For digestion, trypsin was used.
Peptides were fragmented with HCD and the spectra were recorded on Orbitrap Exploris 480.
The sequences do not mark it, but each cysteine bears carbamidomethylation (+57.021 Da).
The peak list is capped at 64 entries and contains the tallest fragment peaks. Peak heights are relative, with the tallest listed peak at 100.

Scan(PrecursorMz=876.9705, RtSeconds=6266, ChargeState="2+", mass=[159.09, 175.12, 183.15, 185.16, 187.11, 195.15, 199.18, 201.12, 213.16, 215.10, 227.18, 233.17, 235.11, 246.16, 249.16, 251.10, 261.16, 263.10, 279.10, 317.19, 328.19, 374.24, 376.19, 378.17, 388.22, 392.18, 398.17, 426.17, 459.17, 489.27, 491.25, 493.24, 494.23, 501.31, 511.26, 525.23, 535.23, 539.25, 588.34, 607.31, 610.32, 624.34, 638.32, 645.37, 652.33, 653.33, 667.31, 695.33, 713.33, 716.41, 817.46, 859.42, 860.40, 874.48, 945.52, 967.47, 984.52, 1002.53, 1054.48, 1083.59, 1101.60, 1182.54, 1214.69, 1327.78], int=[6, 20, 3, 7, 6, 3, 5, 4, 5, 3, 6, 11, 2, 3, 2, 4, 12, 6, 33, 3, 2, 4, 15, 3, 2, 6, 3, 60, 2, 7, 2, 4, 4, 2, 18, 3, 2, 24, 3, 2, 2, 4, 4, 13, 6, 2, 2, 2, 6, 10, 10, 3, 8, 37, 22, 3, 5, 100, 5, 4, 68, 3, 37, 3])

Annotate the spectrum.
1002.53: y12+ | 1101.60: y13+ | 426.17: b3+ | 874.48: y10+ | 1214.69: y14+ | 279.10: b2+ | 539.25: b4+ | 945.52: y11+ | 175.12: y1+ | 511.26: a4+ | 376.19: int DFI | 645.37: y7+ | 261.16: int FI | 233.17: int FI-CO | 716.41: y8+ | 817.46: y9+ | 489.27: int DFII | 185.16: int IV-CO | 652.33: b5+ | 263.10: int DF | 227.18: int II | 199.18: int II-CO | 213.16: int IV | 984.52: y12-H2O+ | 624.34: a5+ | 374.24: int FII | 251.10: a2+ | 1083.59: y13-H2O+ | 317.19: y3+ | 588.34: y6+ | 398.17: a3+ | 1327.78: y15+ | 246.16: y2+ | 235.11: int DF-CO | 501.31: y5+

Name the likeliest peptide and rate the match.
#1 YDFIIVGAGTAGSALAAR (prob. 0.99)

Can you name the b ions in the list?
b2, b3, b4 and b5.